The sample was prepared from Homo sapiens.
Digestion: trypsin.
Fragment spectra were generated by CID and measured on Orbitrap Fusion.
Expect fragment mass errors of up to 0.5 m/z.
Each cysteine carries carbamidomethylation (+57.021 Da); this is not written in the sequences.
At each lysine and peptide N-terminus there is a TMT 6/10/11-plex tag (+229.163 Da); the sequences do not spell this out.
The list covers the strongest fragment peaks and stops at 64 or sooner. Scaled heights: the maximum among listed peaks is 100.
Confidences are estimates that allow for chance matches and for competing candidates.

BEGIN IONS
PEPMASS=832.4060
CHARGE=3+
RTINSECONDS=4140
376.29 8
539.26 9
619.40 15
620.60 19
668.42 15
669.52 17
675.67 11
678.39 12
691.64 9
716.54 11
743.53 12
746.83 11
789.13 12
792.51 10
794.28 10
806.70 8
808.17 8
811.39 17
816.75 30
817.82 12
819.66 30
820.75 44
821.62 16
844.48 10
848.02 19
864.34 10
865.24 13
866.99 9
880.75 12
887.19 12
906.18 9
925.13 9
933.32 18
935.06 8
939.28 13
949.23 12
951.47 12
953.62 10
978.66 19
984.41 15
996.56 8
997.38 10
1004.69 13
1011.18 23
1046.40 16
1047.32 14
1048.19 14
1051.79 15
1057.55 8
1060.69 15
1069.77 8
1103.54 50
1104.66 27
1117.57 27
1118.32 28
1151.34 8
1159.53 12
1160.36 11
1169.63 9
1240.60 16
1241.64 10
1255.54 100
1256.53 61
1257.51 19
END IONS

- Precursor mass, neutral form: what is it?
  The value is 2494.196 Da, the product of (m/z − 1.00728) and 3.

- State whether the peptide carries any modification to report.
  No, none.

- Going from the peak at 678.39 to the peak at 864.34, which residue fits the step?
  Gap of 185.95 observed, consistent with residue mass 186.08 for tryptophan (W).

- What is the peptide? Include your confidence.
  DCLSDLLGHPFFWTWESR (prob. 99%)

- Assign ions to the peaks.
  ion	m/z
y5	678.39
y6	864.34
y9	1255.54
b6	933.32
b7	1046.40
b8	1103.54
b9	1240.60
b10^2+	669.52
b12^2+	816.75
b16^2+	1117.57
b8 iso1	1104.66
b9 iso1	1241.64
y9 iso1	1256.53

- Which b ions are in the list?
  b6, b7, b8, b9, b10, b12 and b16.

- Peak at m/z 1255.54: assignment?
  m/z 1255.54 corresponds to y9, i.e. the last 9 residues (PFFWTWESR), charge 1+.

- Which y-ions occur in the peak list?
  y5, y6 and y9.